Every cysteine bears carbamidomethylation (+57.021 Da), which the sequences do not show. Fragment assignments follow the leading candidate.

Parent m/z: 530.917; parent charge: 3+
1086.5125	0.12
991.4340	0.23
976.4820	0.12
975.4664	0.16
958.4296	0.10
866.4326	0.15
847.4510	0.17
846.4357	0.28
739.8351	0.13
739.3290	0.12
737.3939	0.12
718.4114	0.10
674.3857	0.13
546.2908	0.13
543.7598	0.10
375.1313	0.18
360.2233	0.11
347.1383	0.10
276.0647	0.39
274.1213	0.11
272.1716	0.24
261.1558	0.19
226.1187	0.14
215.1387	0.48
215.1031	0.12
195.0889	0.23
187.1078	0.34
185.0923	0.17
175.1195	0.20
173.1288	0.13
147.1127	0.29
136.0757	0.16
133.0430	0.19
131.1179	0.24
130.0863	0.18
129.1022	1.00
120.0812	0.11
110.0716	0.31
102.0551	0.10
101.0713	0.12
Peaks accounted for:
y1 +K 147.1127
y2 +N 261.1558
y3 +V 360.2233
y5 +AD 546.2908
y6 +K 674.3857
y8 +GD 846.4357
y9 +E 975.4664
y13(2+) 739.3290
b2 +IC 274.1213
y1-18 129.1022
y1-17 130.0863
y9-17 958.4296
y10-17 1086.5125
y10-17(2+) 543.7598
internal CDV 375.1313
immonium Q 101.0713
immonium E 102.0551
immonium C(cam) 133.0430
y13(2+)+i 739.8351
Possible sequences:
- ICDVQEGDKADVNK 99%
Molecular formula: C64H107N19O26S
Calculated mass: 1589.7355 Da
Share of listed intensity explained: 47%
Bonds covered: 9 of 13
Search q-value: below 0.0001
Observed mass: 1589.729 Da
Order taken from the database: D3-Q5, G7-D8, A10-D11

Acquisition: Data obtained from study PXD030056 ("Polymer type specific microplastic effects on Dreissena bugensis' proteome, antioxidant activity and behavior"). Origin (species): Dreissena rostriformis bugensis. Experimental condition: material: digestive gland. Proteins were subjected to digestion with trypsin. The spectra were recorded on Q Exactive HF-X.